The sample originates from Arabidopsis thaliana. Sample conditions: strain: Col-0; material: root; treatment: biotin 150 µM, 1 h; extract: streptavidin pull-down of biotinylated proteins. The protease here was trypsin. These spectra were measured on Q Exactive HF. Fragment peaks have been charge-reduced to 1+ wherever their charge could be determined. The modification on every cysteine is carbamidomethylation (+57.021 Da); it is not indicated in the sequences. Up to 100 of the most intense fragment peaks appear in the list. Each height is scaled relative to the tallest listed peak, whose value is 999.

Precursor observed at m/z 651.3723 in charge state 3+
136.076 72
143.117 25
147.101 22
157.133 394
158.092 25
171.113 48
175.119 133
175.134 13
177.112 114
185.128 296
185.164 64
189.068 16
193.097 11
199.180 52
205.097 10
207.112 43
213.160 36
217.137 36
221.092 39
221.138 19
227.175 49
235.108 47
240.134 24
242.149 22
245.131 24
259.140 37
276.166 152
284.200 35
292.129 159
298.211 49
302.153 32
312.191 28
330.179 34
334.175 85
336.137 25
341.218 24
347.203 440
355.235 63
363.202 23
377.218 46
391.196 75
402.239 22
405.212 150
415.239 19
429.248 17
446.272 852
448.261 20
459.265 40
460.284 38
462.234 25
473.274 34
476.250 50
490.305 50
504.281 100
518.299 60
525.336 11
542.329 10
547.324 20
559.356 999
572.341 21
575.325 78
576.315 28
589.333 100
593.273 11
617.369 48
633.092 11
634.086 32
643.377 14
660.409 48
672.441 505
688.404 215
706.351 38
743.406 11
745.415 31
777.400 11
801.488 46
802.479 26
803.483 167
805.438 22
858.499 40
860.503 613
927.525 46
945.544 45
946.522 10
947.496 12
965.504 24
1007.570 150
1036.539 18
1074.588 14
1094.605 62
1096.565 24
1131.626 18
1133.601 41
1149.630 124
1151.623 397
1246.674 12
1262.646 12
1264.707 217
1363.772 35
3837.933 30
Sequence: AILGYAVLGSFGMLLVATR
P(correct): 99%
Alternative assignments: none found
Modifications: none
Calculated monoisotopic mass: 1951.0965 Da
Precursor error: -0.7 ppm
Matched intensity: 87%
Order not shown by the fragments: A1-I2
Annotation: 136.076 imm. Y, 143.117 int LG-28, 157.133 a2, 158.092 y1-17, 171.113 int LG, 175.119 y1, 185.128 b2, 185.164 int VL-28, 189.068 int GM, 193.097 int GY-28, 199.180 int IL-28, 205.097 int FG, 207.112 int YA-28, 213.160 int VL, 217.137 int ML-28, 221.092 int GY, 227.175 int IL, 235.108 int YA, 245.131 int ML, 259.140 y2-17, 276.166 y2, 292.129 int GYA, 298.211 b3, 302.153 int GML, 330.179 y3-17, 334.175 int LGY, 336.137 int FGM, 341.218 int AVLG, 347.203 y3, 355.235 b4, 391.196 int GYAV, 402.239 y7^2, 405.212 int LGYA, 415.239 int GMLL, 429.248 y4-17, 446.272 y4, 490.305 a5, 518.299 b5, 542.329 y5-17, 559.356 y5, 576.315 y11^2, 589.333 b6, 660.409 a7, 672.441 y6, 688.404 b7, 801.488 b8, 803.483 y7, 858.499 b9, 860.503 y8, 927.525 b10-18, 945.544 b10, 1007.570 y9, 1074.588 b11-18, 1094.605 y10, 1131.626 b12-18, 1133.601 y11-18, 1149.630 b12, 1151.623 y11, 1262.646 b13-18, 1264.707 y12, 1363.772 y13